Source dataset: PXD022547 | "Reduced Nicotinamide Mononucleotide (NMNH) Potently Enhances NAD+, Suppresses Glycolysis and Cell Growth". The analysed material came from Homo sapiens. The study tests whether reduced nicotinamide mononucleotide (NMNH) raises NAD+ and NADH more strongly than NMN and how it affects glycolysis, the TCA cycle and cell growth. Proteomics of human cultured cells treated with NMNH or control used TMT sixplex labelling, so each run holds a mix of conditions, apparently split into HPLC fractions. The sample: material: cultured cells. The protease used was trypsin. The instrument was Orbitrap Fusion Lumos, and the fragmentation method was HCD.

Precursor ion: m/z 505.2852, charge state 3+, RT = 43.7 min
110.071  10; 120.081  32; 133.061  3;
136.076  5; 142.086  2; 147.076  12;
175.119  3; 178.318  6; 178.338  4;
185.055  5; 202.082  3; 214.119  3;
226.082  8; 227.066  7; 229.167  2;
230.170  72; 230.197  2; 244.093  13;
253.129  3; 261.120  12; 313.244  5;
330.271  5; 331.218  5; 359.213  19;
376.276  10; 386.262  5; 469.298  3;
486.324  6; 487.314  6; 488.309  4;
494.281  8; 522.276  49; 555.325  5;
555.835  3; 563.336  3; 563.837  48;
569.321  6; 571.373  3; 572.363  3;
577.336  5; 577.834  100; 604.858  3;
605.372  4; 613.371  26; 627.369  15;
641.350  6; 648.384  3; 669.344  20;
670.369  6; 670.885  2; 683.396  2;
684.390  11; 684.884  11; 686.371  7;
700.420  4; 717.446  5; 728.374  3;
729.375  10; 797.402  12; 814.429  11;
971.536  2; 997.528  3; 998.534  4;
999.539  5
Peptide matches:
1. (tmt)-EYFQK(tmt)VNQ | very high, 99%
Elemental formula: C64[13C]8H110N14[15N]2O19
Share of listed intensity explained: 61%
Backbone bonds with an ion: 7 of 7
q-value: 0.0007
Protein match: Thioredoxin-dependent peroxide reductase, mitochondrial (PRDX3, P30048)
Matched peaks:
120.081,Imm-F
136.076,Imm-Y
147.076,y1
214.119,int VN
230.170,tag ion
244.093,y2-17
261.120,y2
331.218,a1
359.213,b1
486.324,int QK(tmt)
494.281,a2
522.276,b2
569.321,b5-17^2+
571.373,int K(tmt)VN
577.834,b5^2+
627.369,b6^2+
641.350,a3
669.344,b3
684.390,b7^2+
700.420,y4-17
717.446,y4
797.402,b4